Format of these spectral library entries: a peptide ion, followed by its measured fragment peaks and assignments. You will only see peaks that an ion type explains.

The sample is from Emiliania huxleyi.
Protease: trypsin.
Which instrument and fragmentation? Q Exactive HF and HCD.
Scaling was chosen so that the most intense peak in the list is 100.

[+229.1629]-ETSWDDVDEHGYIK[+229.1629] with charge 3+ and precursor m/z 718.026
mass_to_charge: 110.072; abundance: 71.1; ann: immonium H
mass_to_charge: 159.092; abundance: 9.2; ann: immonium W
mass_to_charge: 195.088; abundance: 13.6; ann: int HG
mass_to_charge: 230.170; abundance: 100.0; ann: whole tag
mass_to_charge: 249.098; abundance: 18.4; ann: int EH-H2O
mass_to_charge: 267.109; abundance: 10.2; ann: int EH
mass_to_charge: 306.120; abundance: 7.6; ann: int EHG-H2O
mass_to_charge: 324.130; abundance: 4.7; ann: int EHG
mass_to_charge: 331.218; abundance: 10.4; ann: a1
mass_to_charge: 359.213; abundance: 19.7; ann: b1
mass_to_charge: 376.276; abundance: 80.1; ann: y1
mass_to_charge: 423.755; abundance: 10.0; ann: y5(2+)
mass_to_charge: 460.261; abundance: 11.5; ann: b2
mass_to_charge: 489.360; abundance: 38.1; ann: y2
mass_to_charge: 529.282; abundance: 5.4; ann: b3-H2O
mass_to_charge: 547.293; abundance: 14.8; ann: b3
mass_to_charge: 652.424; abundance: 18.9; ann: y3
mass_to_charge: 705.377; abundance: 5.0; ann: a4
mass_to_charge: 709.445; abundance: 49.8; ann: y4
mass_to_charge: 733.372; abundance: 4.8; ann: b4
mass_to_charge: 848.399; abundance: 11.6; ann: b5
mass_to_charge: 963.426; abundance: 31.5; ann: b6
mass_to_charge: 1177.524; abundance: 8.7; ann: b8
Reliability: almost certain, 99%

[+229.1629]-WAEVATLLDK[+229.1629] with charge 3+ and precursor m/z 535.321
mass_to_charge: 230.171; abundance: 100.0; ann: whole tag
mass_to_charge: 376.276; abundance: 94.9; ann: y1
mass_to_charge: 416.250; abundance: 10.4; ann: b1
mass_to_charge: 487.287; abundance: 12.6; ann: b2
mass_to_charge: 491.303; abundance: 47.5; ann: y2
mass_to_charge: 588.335; abundance: 5.3; ann: a3
mass_to_charge: 604.387; abundance: 28.0; ann: y3
mass_to_charge: 616.330; abundance: 62.6; ann: b3
mass_to_charge: 715.398; abundance: 21.9; ann: b4
mass_to_charge: 786.435; abundance: 9.9; ann: b5
mass_to_charge: 869.473; abundance: 19.0; ann: b6-H2O
Reliability: almost certain, 99%

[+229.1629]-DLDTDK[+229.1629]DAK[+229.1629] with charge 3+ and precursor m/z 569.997
mass_to_charge: 230.170; abundance: 100.0; ann: whole tag
mass_to_charge: 317.202; abundance: 3.8; ann: a1
mass_to_charge: 345.197; abundance: 18.7; ann: b1
mass_to_charge: 376.276; abundance: 37.0; ann: y1
mass_to_charge: 447.313; abundance: 25.0; ann: y2
mass_to_charge: 458.281; abundance: 3.3; ann: b2
mass_to_charge: 460.303; abundance: 12.6; ann: y4(2+)
mass_to_charge: 562.340; abundance: 3.4; ann: y3
mass_to_charge: 568.340; abundance: 6.6; ann: y6(2+)
mass_to_charge: 573.308; abundance: 16.5; ann: b3
mass_to_charge: 631.337; abundance: 7.5; ann: b7(2+)
mass_to_charge: 789.383; abundance: 7.0; ann: b5
Reliability: almost certain, 99%